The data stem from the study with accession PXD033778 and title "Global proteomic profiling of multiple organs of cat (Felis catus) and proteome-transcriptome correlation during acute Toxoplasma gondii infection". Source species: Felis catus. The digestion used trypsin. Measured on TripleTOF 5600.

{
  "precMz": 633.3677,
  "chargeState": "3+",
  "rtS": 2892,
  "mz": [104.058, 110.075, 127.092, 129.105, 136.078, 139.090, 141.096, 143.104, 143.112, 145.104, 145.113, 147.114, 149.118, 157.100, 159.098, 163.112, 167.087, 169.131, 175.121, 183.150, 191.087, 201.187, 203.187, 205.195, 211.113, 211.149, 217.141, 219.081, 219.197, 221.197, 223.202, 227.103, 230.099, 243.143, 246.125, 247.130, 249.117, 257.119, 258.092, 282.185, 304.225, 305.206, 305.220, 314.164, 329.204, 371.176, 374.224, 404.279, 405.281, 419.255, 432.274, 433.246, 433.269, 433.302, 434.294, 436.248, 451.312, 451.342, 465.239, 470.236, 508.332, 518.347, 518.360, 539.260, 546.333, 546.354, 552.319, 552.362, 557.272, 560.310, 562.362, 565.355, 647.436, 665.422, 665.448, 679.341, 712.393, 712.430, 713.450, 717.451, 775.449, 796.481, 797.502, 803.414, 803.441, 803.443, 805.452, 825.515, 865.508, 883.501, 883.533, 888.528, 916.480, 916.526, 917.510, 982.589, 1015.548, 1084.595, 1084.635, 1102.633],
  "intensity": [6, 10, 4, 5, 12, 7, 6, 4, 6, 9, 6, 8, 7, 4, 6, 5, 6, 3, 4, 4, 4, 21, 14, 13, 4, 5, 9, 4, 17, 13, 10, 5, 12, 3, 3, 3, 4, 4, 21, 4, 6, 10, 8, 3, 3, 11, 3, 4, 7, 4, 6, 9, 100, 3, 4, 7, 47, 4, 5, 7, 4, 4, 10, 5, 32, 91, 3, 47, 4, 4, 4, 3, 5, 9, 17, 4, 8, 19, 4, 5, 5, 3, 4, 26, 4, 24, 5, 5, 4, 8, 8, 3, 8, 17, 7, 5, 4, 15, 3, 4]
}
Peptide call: (itraq8)-QIPC(cam)IVSMLTK(itraq8), very strong
Elemental formula: C70[13C]14H148N20[15N]2O22S2; Monoisotopic mass: 1897.0990 Da; Precursor mass error: -9.3 ppm; Intensity explained: 41%; Protein match: Caspase-3 (CASP3, Q8MJU1); Location: 261-271; Observed mass: 1897.081 Da
Annotated peaks: IPC(cam) internal 371.176 | a1 405.281 | b1 433.269 | y1-NH3 434.294 | y1 451.312 | a2 518.360 | b2 546.354 | y2 552.362 | PC(cam)IVS internal 557.272 | y3-H2O 647.436 | y3 665.448 | y4 796.481 | b4 803.441 | y5-H2O 865.508 | y5 883.533 | a5 888.528 | b5 916.526 | y6 982.589 | b7-H2O 1084.595 | b7 1102.633